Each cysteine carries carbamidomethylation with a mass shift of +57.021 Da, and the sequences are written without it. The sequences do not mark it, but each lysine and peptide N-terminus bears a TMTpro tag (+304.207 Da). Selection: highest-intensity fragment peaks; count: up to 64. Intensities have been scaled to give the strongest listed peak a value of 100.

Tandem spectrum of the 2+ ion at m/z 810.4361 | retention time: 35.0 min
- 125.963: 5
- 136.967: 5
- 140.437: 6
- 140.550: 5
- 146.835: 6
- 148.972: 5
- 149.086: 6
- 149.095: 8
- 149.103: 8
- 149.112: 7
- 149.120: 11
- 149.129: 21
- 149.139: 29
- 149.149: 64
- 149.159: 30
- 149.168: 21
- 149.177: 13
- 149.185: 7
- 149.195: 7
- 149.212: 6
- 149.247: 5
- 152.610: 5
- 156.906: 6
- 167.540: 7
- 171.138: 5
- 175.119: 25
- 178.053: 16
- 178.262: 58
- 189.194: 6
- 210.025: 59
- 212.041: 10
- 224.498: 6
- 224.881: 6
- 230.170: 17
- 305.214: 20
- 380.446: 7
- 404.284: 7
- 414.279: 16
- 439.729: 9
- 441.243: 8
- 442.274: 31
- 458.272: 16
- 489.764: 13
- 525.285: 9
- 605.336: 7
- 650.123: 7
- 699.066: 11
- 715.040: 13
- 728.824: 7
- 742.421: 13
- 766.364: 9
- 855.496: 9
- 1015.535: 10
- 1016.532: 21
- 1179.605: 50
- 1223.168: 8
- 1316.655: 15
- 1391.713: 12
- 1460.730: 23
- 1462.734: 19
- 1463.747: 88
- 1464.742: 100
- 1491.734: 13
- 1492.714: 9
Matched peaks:
m/z 175.119: y1 +R
m/z 458.272: y4 +PVS
m/z 742.421: y7 +VAN
m/z 855.496: y8 +I
m/z 1015.535: y9 +C
m/z 442.274: b1 +H
m/z 605.336: b2 +Y
m/z 441.243: y4-NH3
m/z 414.279: a1
m/z 305.214: intact tag
ID: HYCIVANPVSR
Reliability: good, 90%
Also possible: none found
Elemental formula: C65[13C]7H115N19[15N]2O19S
Mass error: +0.1 ppm
Intensity explained: 14%
Bonds covered: 6 of 10
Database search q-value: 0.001
Protein match: Major vault protein (Mvp, Q9EQK5)
Location: 57-67
Species: Mus musculus

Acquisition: This one is from Mus musculus. Experimental condition: material: heart. Enzyme used for proteolysis: trypsin. Fragment spectra were generated by HCD and measured on Orbitrap Fusion Lumos.